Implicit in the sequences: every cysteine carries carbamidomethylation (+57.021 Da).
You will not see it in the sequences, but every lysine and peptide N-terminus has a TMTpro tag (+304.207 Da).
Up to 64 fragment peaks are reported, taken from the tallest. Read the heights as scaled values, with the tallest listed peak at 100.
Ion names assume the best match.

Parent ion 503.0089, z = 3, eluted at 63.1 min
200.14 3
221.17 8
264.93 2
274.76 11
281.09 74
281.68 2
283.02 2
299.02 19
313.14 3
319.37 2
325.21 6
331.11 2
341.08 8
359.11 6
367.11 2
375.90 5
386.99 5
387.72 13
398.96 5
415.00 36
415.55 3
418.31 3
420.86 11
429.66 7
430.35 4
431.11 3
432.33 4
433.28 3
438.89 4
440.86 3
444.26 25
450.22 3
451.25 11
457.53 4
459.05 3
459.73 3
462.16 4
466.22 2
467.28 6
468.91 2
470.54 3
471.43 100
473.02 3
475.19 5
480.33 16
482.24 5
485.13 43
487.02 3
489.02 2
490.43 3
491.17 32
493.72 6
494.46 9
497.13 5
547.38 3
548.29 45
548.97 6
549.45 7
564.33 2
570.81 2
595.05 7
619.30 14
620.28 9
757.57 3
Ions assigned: y(1) 451.25 | y(2) 548.29 | y(2)++ 274.76 | b(1) 418.31 | b(4) 757.57 | b(5)-H2O++ 420.86 | b(6)-H2O++ 471.43
Proposed sequence: LLLITTPK [0.90]
Modified residues: only the fixed ones
Chemical formula: C59[13C]14H129N11[15N]4O17
Intensity explained: 28%
Bonds covered: 4 of 7
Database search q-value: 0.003
Protein match: Coiled-coil domain-containing protein 80 (Ccdc80, Q8R2G6)
Position in protein: 624-631
Organism: Mus musculus
Order not fixed by the main ion series: none

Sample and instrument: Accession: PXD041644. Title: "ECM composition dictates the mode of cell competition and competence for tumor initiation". This sample is of Mus musculus origin. The digestion used trypsin. Acquisition details: instrument Orbitrap Fusion Lumos, fragmentation CID. Fragment masses are of low resolution, good to about 0.5 m/z.